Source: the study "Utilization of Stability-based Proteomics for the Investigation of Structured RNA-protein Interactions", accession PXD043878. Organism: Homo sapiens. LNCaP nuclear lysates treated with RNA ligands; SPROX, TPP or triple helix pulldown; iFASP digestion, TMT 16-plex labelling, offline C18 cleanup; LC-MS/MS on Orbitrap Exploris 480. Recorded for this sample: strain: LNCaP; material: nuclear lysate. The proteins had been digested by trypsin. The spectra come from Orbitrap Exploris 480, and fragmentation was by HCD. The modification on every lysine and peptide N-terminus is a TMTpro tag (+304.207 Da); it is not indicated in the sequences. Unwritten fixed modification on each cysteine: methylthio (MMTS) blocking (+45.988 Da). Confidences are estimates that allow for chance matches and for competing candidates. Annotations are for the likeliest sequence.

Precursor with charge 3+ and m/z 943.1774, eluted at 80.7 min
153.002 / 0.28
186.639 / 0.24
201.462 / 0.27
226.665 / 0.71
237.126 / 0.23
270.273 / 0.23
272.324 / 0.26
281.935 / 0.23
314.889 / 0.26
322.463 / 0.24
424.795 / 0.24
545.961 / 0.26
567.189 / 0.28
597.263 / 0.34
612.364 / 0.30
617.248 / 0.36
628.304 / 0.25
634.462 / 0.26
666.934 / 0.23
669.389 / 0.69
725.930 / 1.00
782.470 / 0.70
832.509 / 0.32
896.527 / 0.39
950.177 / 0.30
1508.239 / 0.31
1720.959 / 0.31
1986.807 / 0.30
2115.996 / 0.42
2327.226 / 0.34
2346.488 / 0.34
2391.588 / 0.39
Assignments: 612.364 -> b6²⁺, 669.389 -> b7²⁺, 725.930 -> b8²⁺, 782.470 -> b9²⁺, 896.527 -> b11²⁺
Leading candidate: KLNSGDNLIVEEAVQELNSF (confidence 90%)
PTMs: only the fixed ones
Formula: C112[13C]14H205N27[15N]4O41
Theoretical neutral mass: 2826.5260 Da
Error: -5.5 ppm
Share of listed intensity explained: 27%
Bonds covered: 5 of 19
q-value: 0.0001
Protein: E3 ubiquitin-protein ligase BRE1A (RNF20, Q5VTR2)
Position in protein: 205-224
Species: Homo sapiens
Termini: one end was not made by the enzyme